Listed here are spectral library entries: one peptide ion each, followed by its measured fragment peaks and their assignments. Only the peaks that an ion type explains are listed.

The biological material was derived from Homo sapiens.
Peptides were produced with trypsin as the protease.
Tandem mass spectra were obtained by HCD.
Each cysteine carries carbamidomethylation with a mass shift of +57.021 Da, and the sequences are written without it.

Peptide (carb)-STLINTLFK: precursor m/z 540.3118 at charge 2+
103.050 (4) "a1+"
120.081 (32) "imm F"
129.102 (19) "y1-H2O+"
130.086 (21) "y1-NH3+"
131.045 (13) "b1+"
147.113 (27) "y1+"
187.144 (24) "int. TL-CO"
197.129 (6) "int. TL-H2O"
199.181 (16) "int. LI-CO"
214.083 (73) "b2-H2O+"
215.139 (15) "int. TL"
216.098 (16) "int. NT"
227.175 (4) "int. LI"
228.135 (11) "int. IN"
232.092 (18) "b2+"
276.170 (4) "y2-H2O+"
294.181 (52) "y2+"
311.171 (19) "int. INT-H2O"
327.167 (26) "b3-H2O+"
329.183 (29) "int. INT"
345.178 (23) "b3+"
407.264 (20) "y3+"
442.268 (7) "int. TLIN"
466.280 (5) "y8-H2O++"
476.248 (6) "int. NTLF"
508.311 (15) "y4+"
622.356 (64) "y5+"
718.415 (5) "y6-NH3+"
735.441 (100) "y6+"
848.525 (33) "y7+"
Confidence in the match: firm